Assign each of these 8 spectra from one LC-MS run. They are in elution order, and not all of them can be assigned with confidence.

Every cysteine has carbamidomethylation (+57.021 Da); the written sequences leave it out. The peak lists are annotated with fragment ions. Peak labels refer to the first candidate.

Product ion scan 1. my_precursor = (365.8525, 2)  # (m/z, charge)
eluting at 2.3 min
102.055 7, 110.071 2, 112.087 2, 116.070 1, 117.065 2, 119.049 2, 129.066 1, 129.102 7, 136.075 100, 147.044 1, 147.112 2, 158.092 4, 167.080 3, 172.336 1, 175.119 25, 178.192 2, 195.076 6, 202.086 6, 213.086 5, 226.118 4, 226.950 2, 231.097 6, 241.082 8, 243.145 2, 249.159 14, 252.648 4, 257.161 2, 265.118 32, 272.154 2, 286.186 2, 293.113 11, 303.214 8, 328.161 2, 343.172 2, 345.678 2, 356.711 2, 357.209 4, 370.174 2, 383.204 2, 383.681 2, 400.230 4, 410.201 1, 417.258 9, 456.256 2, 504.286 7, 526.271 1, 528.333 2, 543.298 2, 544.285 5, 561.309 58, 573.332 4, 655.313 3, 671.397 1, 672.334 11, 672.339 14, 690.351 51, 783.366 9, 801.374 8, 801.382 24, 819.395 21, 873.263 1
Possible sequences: no peptide assigned

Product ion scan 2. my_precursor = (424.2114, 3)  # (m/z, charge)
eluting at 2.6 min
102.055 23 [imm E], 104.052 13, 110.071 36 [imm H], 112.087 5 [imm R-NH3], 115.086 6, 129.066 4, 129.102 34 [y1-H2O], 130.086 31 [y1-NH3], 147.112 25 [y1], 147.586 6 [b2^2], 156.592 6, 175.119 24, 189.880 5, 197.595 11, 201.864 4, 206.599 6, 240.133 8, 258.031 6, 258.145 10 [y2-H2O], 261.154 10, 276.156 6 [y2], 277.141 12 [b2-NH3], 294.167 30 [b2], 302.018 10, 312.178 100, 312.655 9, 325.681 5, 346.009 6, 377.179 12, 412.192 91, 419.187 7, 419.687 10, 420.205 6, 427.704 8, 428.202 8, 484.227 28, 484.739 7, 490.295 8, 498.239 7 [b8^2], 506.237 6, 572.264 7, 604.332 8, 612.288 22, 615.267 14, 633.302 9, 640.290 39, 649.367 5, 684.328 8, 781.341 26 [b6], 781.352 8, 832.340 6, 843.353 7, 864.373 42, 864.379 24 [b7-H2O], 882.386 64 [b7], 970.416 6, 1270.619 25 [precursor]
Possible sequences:
1. HRPTCETLEK (fairly confident)
Calculated monoisotopic mass: 1269.6136 Da | Bond coverage: 5 of 9 | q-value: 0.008

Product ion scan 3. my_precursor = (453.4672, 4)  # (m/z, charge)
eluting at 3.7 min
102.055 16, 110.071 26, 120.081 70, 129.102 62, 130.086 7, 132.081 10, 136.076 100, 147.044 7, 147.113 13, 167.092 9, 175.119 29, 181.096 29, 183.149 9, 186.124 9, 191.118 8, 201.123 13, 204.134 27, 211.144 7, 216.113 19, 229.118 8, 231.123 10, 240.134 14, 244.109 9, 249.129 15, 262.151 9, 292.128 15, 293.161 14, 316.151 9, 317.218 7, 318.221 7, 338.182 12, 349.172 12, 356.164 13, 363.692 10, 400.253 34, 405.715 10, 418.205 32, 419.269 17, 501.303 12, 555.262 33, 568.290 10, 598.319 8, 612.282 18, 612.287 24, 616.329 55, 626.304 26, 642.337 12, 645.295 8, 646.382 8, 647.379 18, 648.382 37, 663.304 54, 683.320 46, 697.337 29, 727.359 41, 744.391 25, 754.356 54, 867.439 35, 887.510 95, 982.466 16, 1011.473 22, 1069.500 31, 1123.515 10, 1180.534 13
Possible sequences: unidentified

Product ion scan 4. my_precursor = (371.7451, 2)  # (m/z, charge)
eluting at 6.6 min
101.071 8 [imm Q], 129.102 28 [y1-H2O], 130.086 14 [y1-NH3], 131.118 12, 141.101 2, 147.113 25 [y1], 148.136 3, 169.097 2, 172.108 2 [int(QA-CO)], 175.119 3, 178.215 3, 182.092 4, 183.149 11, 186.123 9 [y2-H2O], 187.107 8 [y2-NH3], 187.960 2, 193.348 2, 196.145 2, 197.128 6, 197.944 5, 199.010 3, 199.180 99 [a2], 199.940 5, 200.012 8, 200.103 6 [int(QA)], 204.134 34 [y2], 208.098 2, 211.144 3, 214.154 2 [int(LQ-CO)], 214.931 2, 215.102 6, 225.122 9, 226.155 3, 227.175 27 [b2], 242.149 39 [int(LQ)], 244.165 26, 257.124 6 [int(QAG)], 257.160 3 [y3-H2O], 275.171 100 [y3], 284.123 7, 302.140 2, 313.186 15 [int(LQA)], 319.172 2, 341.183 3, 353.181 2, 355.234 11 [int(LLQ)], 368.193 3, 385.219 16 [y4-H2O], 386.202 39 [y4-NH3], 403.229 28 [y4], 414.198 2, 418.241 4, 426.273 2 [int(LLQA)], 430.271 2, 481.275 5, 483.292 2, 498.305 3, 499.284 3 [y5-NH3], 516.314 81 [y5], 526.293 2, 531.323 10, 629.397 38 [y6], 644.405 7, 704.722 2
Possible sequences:
1. LLLQAGK (confident)
Calculated monoisotopic mass: 741.4749 Da | Bond coverage: 6 of 6 | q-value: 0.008

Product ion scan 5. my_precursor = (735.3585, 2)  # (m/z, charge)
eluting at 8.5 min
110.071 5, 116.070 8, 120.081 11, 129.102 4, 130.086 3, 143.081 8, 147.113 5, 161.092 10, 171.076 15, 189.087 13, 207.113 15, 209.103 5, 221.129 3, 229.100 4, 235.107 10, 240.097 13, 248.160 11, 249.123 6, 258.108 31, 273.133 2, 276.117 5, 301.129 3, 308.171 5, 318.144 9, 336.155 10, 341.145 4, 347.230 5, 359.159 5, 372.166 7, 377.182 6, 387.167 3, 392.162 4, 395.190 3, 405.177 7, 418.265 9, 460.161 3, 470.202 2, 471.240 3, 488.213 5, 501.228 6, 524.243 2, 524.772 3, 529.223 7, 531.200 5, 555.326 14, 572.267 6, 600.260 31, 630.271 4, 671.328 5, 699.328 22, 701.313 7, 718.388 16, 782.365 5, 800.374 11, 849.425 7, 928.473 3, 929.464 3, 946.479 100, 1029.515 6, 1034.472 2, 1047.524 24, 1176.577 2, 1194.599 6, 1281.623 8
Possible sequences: no peptide assigned

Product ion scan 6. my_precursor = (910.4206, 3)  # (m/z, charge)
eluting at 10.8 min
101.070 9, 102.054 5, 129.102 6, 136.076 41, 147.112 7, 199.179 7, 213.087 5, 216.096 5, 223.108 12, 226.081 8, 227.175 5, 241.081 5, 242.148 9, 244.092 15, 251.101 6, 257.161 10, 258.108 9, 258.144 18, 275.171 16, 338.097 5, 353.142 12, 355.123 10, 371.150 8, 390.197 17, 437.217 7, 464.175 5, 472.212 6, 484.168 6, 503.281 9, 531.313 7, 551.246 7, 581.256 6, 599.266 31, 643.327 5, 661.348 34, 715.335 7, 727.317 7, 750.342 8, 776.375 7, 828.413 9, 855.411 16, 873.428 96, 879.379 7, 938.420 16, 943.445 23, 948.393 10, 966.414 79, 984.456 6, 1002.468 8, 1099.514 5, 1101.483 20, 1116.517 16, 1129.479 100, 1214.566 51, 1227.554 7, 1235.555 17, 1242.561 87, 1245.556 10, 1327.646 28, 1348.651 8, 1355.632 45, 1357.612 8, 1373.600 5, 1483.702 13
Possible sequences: no confident match

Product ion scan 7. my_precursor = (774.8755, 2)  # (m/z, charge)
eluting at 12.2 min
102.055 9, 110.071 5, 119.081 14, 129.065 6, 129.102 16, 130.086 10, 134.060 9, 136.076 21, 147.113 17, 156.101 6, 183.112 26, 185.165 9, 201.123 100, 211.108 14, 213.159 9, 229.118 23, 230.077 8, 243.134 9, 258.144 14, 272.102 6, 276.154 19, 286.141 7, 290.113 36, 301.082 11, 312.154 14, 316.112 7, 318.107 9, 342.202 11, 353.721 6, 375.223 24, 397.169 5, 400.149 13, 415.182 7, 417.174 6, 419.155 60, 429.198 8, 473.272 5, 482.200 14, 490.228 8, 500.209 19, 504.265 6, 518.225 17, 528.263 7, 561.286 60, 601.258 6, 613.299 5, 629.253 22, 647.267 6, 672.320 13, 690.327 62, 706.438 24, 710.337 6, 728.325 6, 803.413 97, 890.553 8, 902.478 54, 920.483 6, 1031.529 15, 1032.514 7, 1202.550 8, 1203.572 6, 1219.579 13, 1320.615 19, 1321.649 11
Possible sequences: no peptide assigned

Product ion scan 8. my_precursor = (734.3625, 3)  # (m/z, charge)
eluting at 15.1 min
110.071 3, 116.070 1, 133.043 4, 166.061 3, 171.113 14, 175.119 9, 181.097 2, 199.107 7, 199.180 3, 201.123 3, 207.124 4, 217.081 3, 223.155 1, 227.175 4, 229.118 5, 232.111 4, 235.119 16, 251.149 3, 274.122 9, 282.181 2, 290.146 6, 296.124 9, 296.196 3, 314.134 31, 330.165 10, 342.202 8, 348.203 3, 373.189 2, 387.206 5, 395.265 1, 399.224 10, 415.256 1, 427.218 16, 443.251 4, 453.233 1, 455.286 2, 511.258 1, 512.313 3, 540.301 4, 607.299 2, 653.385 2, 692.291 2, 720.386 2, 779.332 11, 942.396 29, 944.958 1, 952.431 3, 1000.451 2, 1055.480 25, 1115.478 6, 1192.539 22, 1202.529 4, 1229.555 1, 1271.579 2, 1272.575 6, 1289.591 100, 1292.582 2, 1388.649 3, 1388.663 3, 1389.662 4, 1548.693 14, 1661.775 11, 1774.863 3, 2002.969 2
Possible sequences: not identified

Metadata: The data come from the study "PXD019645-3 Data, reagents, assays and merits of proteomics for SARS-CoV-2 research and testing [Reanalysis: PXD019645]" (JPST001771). Recorded for this sample: material: cells. Peptides were generated by digestion with trypsin. The measurements were made on Orbitrap Fusion Lumos.